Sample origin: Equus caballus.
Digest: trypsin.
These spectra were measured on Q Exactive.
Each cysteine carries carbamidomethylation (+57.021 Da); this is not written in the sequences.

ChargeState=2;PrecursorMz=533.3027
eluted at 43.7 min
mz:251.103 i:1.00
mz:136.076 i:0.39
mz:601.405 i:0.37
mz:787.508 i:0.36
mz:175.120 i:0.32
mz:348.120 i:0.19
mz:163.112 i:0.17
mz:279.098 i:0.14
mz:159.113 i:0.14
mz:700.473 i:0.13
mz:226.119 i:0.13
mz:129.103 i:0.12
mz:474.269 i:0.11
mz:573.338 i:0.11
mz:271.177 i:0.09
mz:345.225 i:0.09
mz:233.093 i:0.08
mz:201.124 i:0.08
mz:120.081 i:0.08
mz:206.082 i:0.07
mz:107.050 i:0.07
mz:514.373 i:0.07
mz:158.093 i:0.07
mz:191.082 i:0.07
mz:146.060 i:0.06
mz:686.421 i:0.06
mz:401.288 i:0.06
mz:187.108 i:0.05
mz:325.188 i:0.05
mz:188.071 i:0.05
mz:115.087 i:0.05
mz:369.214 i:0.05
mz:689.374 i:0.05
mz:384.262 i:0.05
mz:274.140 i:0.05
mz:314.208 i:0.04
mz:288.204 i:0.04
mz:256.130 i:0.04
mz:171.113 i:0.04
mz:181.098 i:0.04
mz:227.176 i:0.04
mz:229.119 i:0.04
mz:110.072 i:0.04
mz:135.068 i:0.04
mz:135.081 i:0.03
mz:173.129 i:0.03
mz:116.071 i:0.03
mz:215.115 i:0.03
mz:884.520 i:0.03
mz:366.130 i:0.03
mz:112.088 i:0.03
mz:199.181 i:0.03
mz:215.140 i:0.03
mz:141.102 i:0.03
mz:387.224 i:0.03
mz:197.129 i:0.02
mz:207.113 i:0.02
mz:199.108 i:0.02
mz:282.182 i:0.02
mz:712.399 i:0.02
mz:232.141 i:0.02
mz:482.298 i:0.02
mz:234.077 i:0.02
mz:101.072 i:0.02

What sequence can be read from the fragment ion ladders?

With m/z 533.3027 and charge 2+, the precursor has a neutral mass of 1064.591 Da.

The y ions, taken from the C-terminus, build up from water plus a proton (19.018):
y1 175.120: +156.102 = R
y2 288.204: +113.084 = L/I
y3 401.288: +113.084 = L/I
y4 514.373: +113.085 = L/I
y5 601.405: +87.032 = S
y6 700.473: +99.068 = V
y7 787.508: +87.035 = S
Delta (MH+ - last y): 278.09 = possibly D + Y, or F + M, or M + M(+15.99)

b ladder from the N-terminus, baseline proton = 1.007:
b2 279.098: +278.091 = possibly D + Y, or F + M, or M + M(+15.99)
b3 366.130: +87.032 = S

So far the sequence reads [278.091]SVSLLLR, with masses in place of the unread parts. L is written for L/I.

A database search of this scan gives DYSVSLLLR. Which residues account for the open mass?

Gap 278.091 -> DY (278.090)
The peptide's calculated mass is 1064.587 Da.

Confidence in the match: almost certain
Labelled peaks: 112.09 is imm. R-NH3; 136.08 is imm. Y; 158.09 is y1-NH3; 159.11 is int(SV-CO); 173.13 is int(SL-CO); 175.12 is y1; 187.11 is int(SV); 199.18 is int(LL-CO); 201.12 is int(SL); 227.18 is int(LL); 251.10 is a2; 256.13 is int(SVS-H2O); 271.18 is y2-NH3; 274.14 is int(SVS); 279.10 is b2; 288.20 is y2; 314.21 is int(SLL); 348.12 is b3-H2O; 366.13 is b3; 384.26 is y3-NH3; 387.22 is int(SVSL); 401.29 is y3; 514.37 is y4; 601.41 is y5; 700.47 is y6; 787.51 is y7